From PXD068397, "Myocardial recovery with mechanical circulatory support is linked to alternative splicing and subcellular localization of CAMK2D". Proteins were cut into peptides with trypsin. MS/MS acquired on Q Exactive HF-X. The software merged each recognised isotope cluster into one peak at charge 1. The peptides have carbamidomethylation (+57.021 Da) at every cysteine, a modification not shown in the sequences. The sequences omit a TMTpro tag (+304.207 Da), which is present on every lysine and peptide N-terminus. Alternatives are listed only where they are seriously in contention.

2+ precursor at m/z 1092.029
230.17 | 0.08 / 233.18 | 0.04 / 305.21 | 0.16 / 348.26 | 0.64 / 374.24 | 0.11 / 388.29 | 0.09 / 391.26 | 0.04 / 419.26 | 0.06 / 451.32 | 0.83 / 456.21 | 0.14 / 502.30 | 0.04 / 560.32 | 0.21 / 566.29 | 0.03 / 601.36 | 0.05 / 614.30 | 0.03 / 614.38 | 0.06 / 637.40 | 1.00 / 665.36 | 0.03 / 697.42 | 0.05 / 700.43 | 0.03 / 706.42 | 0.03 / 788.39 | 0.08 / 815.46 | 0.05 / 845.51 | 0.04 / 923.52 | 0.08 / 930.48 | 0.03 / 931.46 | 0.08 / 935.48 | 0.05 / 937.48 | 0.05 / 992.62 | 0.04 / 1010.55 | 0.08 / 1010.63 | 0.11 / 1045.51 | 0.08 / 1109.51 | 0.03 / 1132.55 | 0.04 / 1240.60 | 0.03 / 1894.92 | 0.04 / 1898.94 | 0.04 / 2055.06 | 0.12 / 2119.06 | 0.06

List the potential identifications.
1) NM[Oxidation]VVDDDSPEM[Oxidation]YK (0.99)

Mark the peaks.
305.21 (cleaved tag), 391.26 (a(1)), 419.26 (b(1)), 451.32 (y(1)), 502.30 (b(2)-CH4SO), 566.29 (b(2)), 601.36 (b(3)-CH4SO), 614.38 (y(2)), 665.36 (b(3)), 697.42 (y(3)-CH4SO), 700.43 (b(4)-CH4SO), 815.46 (b(5)-CH4SO), 923.52 (y(5)-CH4SO), 930.48 (b(6)-CH4SO), 1010.55 (y(6)-CH4SO), 1045.51 (b(7)-CH4SO), 1109.51 (b(7)), 1132.55 (b(8)-CH4SO), 1240.60 (y(8)-CH4SO)